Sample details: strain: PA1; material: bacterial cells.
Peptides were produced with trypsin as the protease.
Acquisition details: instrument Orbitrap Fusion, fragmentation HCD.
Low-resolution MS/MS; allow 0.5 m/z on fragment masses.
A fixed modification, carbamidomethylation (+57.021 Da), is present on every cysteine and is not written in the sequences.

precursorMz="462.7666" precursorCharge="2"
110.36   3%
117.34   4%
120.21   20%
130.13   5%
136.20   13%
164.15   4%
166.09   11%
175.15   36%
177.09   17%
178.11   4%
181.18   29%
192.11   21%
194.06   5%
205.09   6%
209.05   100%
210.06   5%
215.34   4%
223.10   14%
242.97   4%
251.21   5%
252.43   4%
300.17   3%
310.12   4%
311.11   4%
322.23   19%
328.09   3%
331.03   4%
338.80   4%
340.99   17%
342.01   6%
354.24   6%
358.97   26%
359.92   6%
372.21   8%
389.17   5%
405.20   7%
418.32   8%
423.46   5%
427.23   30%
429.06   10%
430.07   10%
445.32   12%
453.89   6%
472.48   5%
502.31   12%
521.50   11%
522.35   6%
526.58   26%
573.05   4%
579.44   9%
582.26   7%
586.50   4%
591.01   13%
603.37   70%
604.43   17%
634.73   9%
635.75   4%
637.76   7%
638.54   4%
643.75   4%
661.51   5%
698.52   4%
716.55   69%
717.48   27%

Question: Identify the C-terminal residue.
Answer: Arginine [R].

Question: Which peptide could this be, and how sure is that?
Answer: AHITLVDR (0.99)

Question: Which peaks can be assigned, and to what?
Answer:
* 175.15 = y1+
* 181.18 = a2+
* 209.05 = b2+
* 322.23 = b3+
* 358.97 = y6++
* 372.21 = y3-NH3+
* 389.17 = y3+
* 405.20 = b4-H2O+
* 427.23 = y7++
* 502.31 = y4+
* 603.37 = y5+
* 604.43 = y5+ 13C
* 698.52 = y6-H2O+
* 716.55 = y6+
* 717.48 = y6+ 13C

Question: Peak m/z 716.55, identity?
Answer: The signal at m/z 716.55 is annotated y6+: the last 6 residues (ITLVDR), charge 1+.